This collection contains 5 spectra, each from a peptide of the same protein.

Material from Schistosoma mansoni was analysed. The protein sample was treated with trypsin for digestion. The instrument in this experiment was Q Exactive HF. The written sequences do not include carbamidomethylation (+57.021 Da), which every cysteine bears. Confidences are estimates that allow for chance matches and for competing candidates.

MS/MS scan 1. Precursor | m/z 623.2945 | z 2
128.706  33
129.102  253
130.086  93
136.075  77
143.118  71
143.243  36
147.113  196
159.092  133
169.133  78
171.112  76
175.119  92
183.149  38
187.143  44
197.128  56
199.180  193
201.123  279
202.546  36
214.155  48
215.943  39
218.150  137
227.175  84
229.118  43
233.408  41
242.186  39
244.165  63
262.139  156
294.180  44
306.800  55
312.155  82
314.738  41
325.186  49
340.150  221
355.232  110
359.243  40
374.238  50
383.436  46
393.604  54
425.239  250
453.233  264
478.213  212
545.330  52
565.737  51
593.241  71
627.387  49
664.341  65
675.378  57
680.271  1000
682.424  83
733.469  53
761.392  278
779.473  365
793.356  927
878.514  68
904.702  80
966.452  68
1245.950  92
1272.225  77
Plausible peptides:
  (pyro)-QDLLLSDSEDK, probability 99%
Fragment ions: 129.102 (y1-H2O) | 130.086 (y1-NH3) | 147.113 (y1) | 199.180 (int(LL-CO)) | 201.123 (int(LS)) | 227.175 (int(LL)) | 229.118 (int(DL)) | 262.139 (y2) | 312.155 (a3) | 340.150 (b3) | 425.239 (a4) | 453.233 (b4) | 478.213 (y4) | 593.241 (y5) | 680.271 (y6) | 793.356 (y7)

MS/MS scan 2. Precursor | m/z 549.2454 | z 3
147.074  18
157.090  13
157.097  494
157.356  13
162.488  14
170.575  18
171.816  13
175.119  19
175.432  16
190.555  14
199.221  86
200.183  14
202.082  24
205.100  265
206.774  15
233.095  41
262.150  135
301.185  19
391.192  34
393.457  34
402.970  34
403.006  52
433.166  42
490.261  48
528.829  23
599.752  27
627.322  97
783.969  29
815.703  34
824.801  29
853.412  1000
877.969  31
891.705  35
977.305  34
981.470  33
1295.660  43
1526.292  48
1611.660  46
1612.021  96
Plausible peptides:
  TMGSSNSQPEHVESR, probability 99%
Fragment ions: 175.119 (y1) | 202.082 (int(SN)) | 205.100 (a2) | 233.095 (b2) | 262.150 (y2) | 391.192 (y3) | 490.261 (y4) | 627.322 (y5) | 853.412 (y7) | 981.470 (y8)

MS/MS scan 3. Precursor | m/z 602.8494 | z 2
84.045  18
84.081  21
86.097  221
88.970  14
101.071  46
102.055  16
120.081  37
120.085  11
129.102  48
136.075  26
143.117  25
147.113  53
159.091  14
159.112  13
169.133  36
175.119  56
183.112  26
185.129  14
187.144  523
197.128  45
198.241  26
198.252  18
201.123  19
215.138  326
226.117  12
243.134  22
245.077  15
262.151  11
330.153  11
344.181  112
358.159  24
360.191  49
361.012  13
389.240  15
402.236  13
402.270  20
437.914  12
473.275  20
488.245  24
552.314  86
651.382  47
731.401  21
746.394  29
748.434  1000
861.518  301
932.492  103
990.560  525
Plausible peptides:
  TLELPVYITR, probability 99%
Fragment ions: 84.045 (E-H2O immonium) | 86.097 (L/I immonium) | 102.055 (E immonium) | 136.075 (Y immonium) | 175.119 (y1) | 187.144 (a2) | 197.128 (b2-H2O) | 215.138 (b2) | 243.134 (int(LE)) | 344.181 (b3) | 360.191 (int(PVY)) | 473.275 (int(LPVY)) | 552.314 (y4) | 651.382 (y5) | 731.401 (y6-NH3) | 748.434 (y6) | 861.518 (y7) | 990.560 (y8)

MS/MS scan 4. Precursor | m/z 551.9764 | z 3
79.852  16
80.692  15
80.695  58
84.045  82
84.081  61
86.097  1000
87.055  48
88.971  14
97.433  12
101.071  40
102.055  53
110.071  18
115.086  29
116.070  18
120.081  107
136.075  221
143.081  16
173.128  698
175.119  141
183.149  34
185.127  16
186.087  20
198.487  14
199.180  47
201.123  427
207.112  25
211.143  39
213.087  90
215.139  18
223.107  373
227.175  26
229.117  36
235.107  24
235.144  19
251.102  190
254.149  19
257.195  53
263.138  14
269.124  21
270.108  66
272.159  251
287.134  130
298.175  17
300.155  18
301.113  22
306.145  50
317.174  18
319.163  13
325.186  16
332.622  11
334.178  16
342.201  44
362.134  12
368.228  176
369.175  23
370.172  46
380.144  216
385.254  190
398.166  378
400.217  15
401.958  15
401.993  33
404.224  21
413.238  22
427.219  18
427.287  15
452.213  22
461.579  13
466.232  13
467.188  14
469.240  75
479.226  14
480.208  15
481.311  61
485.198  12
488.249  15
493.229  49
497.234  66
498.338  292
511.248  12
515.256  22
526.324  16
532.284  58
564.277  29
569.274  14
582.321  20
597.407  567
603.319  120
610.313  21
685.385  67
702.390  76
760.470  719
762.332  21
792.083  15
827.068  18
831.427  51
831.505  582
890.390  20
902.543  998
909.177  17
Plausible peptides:
  LLDLAPSIEVAQQTR, probability 99%
Fragment ions: 84.045 (E-H2O immonium) | 86.097 (L/I immonium) | 101.071 (Q immonium) | 102.055 (E immonium) | 175.119 (y1) | 199.180 (a2) | 227.175 (b2) | 342.201 (b3) | 404.224 (y3) | 515.256 (y4-NH3) | 526.324 (b5) | 532.284 (y4) | 603.319 (y5) | 702.390 (y6) | 831.427 (y7)
Probable second peptide in the scan: SLAAYVLPIR [z=2] - 201.123 (b2) | 272.159 (b3) | 385.254 (y3) | 498.338 (y4) | 597.407 (y5) | 760.470 (y6) | 831.505 (y7) | 902.543 (y8)

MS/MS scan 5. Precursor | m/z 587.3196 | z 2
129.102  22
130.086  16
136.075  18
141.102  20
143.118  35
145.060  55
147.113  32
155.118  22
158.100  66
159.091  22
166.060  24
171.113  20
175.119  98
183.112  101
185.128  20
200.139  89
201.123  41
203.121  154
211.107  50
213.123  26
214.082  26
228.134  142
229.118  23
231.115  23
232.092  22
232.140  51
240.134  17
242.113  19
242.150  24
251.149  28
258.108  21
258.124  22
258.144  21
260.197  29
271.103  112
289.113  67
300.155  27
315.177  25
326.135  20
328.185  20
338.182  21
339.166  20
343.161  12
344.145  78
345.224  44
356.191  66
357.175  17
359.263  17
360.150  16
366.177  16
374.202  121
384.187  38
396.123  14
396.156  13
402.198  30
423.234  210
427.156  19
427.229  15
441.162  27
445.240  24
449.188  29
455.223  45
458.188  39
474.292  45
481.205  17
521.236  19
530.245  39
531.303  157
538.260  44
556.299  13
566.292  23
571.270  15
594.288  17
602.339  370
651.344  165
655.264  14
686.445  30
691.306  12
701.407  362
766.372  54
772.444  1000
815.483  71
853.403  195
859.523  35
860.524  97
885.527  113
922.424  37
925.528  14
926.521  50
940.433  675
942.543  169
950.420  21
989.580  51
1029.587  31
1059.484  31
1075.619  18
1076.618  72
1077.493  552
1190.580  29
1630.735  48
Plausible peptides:
  SGSGIAVAWIGR, probability 99%
Fragment ions: 145.060 (b2) | 159.091 (W immonium) | 175.119 (y1) | 214.082 (b3-H2O) | 232.092 (b3) | 232.140 (y2) | 240.134 (int(SGI-H2O)) | 242.150 (int(GIA)) | 258.144 (int(SGI)) | 271.103 (b4-H2O) | 289.113 (b4) | 345.224 (y3) | 374.202 (a5) | 384.187 (b5-H2O) | 402.198 (b5) | 455.223 (b6-H2O) | 531.303 (y4) | 602.339 (y5) | 701.407 (y6) | 772.444 (y7) | 885.527 (y8) | 925.528 (y9-NH3) | 942.543 (y9) | 1029.587 (y10)
Probable second peptide in the scan: INLDDIHSSDIDFTR [z=3] - 228.134 (b2) | 423.234 (y3) | 538.260 (y4) | 571.270 (b5) | 651.344 (y5) | 766.372 (y6) | 853.403 (y7) | 940.433 (y8) | 1077.493 (y9) | 1190.580 (y10)

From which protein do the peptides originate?
Coatomer subunit alpha (A0A5K4F234).

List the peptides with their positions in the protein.
QDLLLSDSEDK (282-292), TMGSSNSQPEHVESR (432-446), SGSGIAVAWIGR (447-458), TLELPVYITR (599-608), LLDLAPSIEVAQQTR (1209-1223).

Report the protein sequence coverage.
Out of 1306 residues, 63; that is 5%.